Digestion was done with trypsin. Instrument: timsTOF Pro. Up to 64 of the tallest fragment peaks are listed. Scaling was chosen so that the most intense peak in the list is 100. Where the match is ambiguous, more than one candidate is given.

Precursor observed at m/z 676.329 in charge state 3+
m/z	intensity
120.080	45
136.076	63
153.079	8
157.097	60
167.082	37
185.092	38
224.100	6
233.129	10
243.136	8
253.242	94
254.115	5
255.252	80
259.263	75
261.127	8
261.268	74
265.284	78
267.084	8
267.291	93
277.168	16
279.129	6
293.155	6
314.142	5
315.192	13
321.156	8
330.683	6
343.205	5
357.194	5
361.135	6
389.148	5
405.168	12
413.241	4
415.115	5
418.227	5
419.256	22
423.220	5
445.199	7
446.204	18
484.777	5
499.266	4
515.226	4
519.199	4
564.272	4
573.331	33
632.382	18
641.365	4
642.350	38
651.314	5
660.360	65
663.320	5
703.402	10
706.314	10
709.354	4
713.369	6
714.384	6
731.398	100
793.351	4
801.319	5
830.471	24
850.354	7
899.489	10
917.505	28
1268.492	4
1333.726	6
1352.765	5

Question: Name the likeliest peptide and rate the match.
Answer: [+304.2071]-GGPGSAVSPYPSFNPSSD (prob. 0.99)

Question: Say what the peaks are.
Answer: 731.398 b(6), 660.360 b(5), 136.076 Imm-Y, 120.080 Imm-F, 642.350 b(5)-H2O, 573.331 b(4), 917.505 b(8), 830.471 b(7), 419.256 b(2), 446.204 internal PSFN, 706.314 internal PYPSFN, 703.402 a(6), 899.489 b(8)-H2O, 850.354 y(8), 519.199 y(5)

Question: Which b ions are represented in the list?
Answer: b2, b4, b5, b6, b7 and b8.

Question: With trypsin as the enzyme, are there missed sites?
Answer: None were missed.

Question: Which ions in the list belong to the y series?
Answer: y5 and y8.

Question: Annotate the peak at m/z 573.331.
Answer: mz=573.331; ion=b(4); description=the first 4 residues (GGPG), charge 1+